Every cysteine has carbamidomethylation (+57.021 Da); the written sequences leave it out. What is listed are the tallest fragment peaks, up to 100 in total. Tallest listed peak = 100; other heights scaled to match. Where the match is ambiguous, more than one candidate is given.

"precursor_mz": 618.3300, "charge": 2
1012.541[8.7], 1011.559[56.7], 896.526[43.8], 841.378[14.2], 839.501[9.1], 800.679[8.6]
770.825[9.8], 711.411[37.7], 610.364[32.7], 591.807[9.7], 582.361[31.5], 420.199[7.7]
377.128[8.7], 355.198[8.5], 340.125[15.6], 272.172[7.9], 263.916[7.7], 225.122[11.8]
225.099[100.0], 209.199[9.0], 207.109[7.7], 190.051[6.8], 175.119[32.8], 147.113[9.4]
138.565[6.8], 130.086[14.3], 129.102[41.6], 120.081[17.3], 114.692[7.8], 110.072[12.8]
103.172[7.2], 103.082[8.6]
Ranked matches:
  SHDGKTPQLPR - 99%
Mods: none
Molecular formula: C52H86N18O17
Explained intensity: 57%
Source protein: Myelin expression factor 2 (MYEF2, Q9P2K5)
Organism: Homo sapiens
Measured neutral mass: 1234.645 Da
Fragment ions:
y1 175.119
y2 272.172
y5 610.364
y6 711.411
y7 839.501
y8 896.526
y9 1011.559
b2 225.099
b3 340.125
immonium H 110.072

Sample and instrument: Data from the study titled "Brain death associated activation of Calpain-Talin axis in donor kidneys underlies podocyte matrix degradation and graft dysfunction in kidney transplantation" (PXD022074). Sample: Homo sapiens. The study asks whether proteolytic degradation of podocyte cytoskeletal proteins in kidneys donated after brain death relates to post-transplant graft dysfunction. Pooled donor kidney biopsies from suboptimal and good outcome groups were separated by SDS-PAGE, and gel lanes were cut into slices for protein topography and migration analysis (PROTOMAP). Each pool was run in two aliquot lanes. Experimental condition: run type: fraction series; material: kidney cortex biopsy, pooled; fraction: gel slice 11. Proteolysis: trypsin. Run on Q Exactive HF.